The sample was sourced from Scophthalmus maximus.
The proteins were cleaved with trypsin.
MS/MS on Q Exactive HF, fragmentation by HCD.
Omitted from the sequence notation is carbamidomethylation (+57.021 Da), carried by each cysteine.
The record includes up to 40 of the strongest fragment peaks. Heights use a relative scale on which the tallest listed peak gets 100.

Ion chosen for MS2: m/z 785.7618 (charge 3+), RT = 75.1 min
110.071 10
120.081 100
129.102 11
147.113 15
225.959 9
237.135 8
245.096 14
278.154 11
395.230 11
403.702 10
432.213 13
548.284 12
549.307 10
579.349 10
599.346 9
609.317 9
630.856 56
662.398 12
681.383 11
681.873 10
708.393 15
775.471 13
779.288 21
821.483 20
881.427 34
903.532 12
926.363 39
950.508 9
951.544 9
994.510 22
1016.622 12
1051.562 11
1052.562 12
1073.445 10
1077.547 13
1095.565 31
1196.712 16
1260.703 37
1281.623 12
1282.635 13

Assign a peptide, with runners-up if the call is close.
HVGMIAGGTGITPM(+15.99)LQLITAVMK
Confidence in the match: secure

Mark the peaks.
ion	m/z
imm. H	110.071
y1-H2O	129.102
y1	147.113
b2	237.135
int PM(+15.99)	245.096
y2	278.154
b9-H2O 2+	403.702
b10-H2O 2+	432.213
b12 2+	548.284
y5	549.307
b6	609.317
y11 2+	630.856
y6	662.398
y12 2+	681.383
y7	775.471
b10	881.427
y8	903.532
b11	994.510
y9	1016.622
y21-NH3 2+	1051.562
b12-H2O	1077.547
b12	1095.565
y11-CH4SO	1196.712
y11	1260.703

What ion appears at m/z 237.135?
m/z: 237.135 | Ion: b2 | Description: the first 2 residues (HV), charge 1+